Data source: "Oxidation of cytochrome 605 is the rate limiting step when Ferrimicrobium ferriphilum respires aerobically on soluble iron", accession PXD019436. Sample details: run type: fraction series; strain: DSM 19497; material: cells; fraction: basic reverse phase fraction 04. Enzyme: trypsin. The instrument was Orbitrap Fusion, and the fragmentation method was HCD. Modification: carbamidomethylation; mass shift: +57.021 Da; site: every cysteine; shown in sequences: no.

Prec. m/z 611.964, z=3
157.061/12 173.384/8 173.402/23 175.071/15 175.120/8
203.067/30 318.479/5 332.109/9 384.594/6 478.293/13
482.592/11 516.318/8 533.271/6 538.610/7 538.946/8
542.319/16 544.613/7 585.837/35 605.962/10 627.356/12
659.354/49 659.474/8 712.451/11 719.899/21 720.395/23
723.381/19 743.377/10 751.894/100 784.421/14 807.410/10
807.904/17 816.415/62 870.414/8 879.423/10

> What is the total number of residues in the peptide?
Residues: 16.

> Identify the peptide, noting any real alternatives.
  SDEGQM[+15.9949]SQSRPVLIDR | 99%

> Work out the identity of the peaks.
175.07	a2
175.12	y1
203.07	b2
332.11	b3
478.29	y8++
516.32	y4
542.32	y9++
544.61	y14+++
585.84	y10++
605.96	precursor-H2O+++
627.36	y11-CH4SO++
659.35	y11++
719.90	y13-CH4SO++
720.40	y13-CH4SO++ isotope
723.38	y12++
743.38	y13-NH3++
751.89	y13++
784.42	y14-CH4SO++
807.41	y14-H2O++
807.90	y14-NH3++
816.42	y14++